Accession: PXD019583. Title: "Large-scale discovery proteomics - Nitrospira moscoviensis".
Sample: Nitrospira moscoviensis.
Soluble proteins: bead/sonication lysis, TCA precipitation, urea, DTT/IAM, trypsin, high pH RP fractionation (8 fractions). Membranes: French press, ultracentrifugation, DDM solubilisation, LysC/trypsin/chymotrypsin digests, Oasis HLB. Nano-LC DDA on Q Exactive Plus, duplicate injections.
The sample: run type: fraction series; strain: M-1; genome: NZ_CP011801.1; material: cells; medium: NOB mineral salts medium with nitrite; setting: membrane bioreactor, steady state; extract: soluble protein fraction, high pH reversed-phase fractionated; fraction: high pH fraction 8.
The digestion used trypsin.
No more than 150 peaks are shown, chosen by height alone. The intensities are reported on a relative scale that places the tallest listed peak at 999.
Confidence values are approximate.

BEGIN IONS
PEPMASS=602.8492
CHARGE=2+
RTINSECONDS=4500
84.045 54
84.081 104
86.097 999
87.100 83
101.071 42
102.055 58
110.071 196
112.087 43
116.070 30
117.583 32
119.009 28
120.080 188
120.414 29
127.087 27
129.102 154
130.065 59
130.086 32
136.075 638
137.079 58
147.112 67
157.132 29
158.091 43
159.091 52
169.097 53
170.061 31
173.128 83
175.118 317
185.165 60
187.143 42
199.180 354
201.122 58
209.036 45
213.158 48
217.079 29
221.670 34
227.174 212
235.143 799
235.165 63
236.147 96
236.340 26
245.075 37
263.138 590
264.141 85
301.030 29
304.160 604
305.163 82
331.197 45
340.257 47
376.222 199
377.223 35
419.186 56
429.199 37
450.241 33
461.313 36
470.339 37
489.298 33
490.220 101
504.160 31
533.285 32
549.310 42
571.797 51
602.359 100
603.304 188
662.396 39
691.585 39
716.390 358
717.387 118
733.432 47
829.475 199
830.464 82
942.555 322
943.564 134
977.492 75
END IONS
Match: YVLILLADER
Reliability: near certain
Chemical formula: C56H93N13O16 | Calculated monoisotopic mass: 1203.6863 Da | Precursor mass error: -2.1 ppm | Explained intensity: 68% | Bond coverage: 7 of 9 | Order not shown by the fragments: Y1-V2
Peaks accounted for:
y(1)	175.118
y(2)	304.160
y(3)	419.186
y(4)	490.220
y(6)	716.390
y(7)	829.475
y(8)	942.555
b(2)	263.138
b(3)	376.222
y(1)-17	158.091
a(2)	235.143
internal-VL-28	185.165
internal-VL	213.158
internal-DE-28	217.079
internal-DE	245.075
internal-LIL	340.257
internal-LADE	429.199
immonium E-18	84.045
immonium L/I	86.097
immonium E	102.055
immonium R-17	112.087
immonium Y	136.075
immonium L/I isotope	87.100
immonium Y isotope	137.079
a(2) isotope	236.147
b(2) isotope	264.141
y(2) isotope	305.163
b(3) isotope	377.223
y(6) isotope	717.387
y(8) isotope	943.564
Likely co-fragmented peptide: LIEDAIVAFGR/2 at m/z 602.34, with b(2) 227.174, y(4) 450.241, y(5) 549.310, y(6) 662.396, y(7) 733.432